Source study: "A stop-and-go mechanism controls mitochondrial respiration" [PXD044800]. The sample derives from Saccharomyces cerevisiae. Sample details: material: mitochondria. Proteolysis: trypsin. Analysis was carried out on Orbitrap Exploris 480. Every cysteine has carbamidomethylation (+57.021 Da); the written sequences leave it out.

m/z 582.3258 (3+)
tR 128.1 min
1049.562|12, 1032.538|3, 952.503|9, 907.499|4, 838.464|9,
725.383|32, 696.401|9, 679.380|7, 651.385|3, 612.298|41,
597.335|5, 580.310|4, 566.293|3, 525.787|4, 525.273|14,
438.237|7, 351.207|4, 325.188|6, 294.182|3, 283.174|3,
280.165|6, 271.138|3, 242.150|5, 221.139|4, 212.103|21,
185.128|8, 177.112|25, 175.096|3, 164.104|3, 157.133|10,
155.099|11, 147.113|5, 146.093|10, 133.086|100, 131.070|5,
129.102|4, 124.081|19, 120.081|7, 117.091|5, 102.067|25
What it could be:
1. ALLQNGVPNILSSSGFK	very high
Modified residues: none
Elemental formula: C78H129N21O24
Backbone bonds with an ion: 12 of 16
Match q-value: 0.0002
Species: Saccharomyces cerevisiae
Observed mass: 1743.956 Da
Residues whose order the peaks leave open: A1-L2, L3-G6
Annotation: 120.081 immonium F, 129.102 y1-H2O, 147.113 y1, 157.133 a2, 185.128 b2, 212.103 internal-PN, 242.150 internal-LQ, 271.138 internal-NGV, 294.182 y2, 325.188 internal-PNI, 351.207 y3, 438.237 y4, 525.273 y5, 580.310 b6-NH3, 597.335 b6, 612.298 y6, 679.380 b7-NH3, 696.401 b7, 725.383 y7, 838.464 y8, 907.499 b9, 952.503 y9, 1032.538 y10-NH3, 1049.562 y10